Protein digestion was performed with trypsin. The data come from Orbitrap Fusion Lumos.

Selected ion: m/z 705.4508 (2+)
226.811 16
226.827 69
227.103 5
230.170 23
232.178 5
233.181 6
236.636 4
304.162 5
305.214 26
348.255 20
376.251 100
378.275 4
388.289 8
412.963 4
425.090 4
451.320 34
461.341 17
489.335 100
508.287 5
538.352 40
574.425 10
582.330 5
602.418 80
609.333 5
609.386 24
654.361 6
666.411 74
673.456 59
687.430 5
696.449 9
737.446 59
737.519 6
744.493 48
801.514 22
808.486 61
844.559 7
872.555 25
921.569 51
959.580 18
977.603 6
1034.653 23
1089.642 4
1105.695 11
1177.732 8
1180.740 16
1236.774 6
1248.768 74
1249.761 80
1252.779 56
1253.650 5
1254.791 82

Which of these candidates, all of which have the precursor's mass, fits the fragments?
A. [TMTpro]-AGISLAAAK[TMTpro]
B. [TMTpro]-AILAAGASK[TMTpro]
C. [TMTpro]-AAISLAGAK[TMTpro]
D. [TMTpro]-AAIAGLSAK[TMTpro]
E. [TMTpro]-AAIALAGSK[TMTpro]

Answer: B, [TMTpro]-AILAAGASK[TMTpro]. Matches (b and y ions) = 4 for A, 16 for B, 4 for C, 6 for D and 8 for E.

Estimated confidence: 99%
Ions assigned: 489.335 is b2; 376.251 is b1; 602.418 is b3; 666.411 is y4; 808.486 is y6; 673.456 is b4; 737.446 is y5; 921.569 is y7; 744.493 is b5; 538.352 is y2; 451.320 is y1; 305.214 is tag ion; 872.555 is b7; 609.386 is y3; 1034.653 is y8; 801.514 is b6; 348.255 is a1; 959.580 is b8; 461.341 is a2; 574.425 is a3; 696.449 is parent-H2O^2; 844.559 is a7